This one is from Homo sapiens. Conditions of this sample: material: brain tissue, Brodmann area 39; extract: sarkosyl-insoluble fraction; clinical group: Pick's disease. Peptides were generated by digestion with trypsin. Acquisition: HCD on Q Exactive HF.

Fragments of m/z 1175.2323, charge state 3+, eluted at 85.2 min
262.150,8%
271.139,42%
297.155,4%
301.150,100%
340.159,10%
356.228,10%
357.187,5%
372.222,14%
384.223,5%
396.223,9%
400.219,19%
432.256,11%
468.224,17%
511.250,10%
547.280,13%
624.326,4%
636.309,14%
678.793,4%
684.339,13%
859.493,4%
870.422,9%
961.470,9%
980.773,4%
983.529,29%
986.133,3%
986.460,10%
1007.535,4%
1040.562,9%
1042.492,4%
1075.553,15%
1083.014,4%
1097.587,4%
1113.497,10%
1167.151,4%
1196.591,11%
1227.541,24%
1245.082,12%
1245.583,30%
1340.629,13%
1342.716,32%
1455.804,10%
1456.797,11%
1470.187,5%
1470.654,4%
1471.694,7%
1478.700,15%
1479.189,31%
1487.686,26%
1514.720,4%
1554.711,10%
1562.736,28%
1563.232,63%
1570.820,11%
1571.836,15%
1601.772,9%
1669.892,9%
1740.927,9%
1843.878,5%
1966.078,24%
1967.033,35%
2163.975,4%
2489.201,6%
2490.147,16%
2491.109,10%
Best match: TQAVPAPNQQPEVFC(pam)NQIFINNEWHDAVSR (prob. 90%)
PTMs: propionamide on C15; Elemental formula: C155H231N45O48S; Share of listed intensity explained: 53%; Cleavages seen: 14 of 29; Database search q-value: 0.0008; Source protein: Aldehyde dehydrogenase, mitochondrial (ALDH2, P05091); Precursor neutral mass: 3522.675 Da; Termini: one end was not made by the enzyme
Identified fragments: 301.150 b3; 1563.232 y26²⁺ isotope; 1479.189 y24²⁺ isotope; 1245.583 y20²⁺ isotope; 1562.736 y26²⁺; 1487.686 y12; 1227.541 y10; 400.219 b4; 1478.700 y24²⁺; 636.309 internal-PAPNQQ; 372.222 a4; 547.280 y5; 684.339 y6; 1340.629 y11; 1245.082 y20²⁺; 432.256 y4; 340.159 internal-PNQ; 1113.497 y9; 870.422 y7; 396.223 internal-QAVP; 262.150 y2; 1470.187 y24-NH3²⁺; 1470.654 y12-NH3; 2163.975 y17